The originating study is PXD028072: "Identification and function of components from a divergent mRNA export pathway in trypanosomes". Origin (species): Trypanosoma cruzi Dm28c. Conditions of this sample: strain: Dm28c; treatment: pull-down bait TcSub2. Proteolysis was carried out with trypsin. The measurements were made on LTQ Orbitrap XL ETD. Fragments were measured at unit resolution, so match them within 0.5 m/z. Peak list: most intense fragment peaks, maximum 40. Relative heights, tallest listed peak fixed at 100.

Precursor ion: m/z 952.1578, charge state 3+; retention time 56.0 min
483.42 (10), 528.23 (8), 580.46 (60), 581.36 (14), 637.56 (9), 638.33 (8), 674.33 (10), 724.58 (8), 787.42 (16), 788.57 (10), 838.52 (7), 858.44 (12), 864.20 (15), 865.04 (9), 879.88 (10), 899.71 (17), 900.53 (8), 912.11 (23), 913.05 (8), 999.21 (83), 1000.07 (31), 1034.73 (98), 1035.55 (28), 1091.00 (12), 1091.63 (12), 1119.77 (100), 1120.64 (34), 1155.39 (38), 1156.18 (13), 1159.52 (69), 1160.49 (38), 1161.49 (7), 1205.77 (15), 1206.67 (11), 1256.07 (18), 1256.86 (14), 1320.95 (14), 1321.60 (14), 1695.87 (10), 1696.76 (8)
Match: (+42.01)-ATETTAGIAGAAAGQLGVLPPPPGTEEHAK - 35%
Neutral mass: 2853.452 Da
Labelled peaks: y9++ 483.42, b5-H2O 528.23, y11++ 580.46, b7 674.33, b8 787.42, b8 M+1 788.57, b9 858.44, y17++ 864.20, y18++ 899.71, y21++ 999.21, y22++ 1034.73, y23++ 1091.00, y24++ 1119.77, y25++ 1155.39, y11 1159.52, y11 M+1 1160.49, y26++ 1205.77, y27++ 1256.07, y28++ 1320.95, b19 1695.87, b19 M+1 1696.76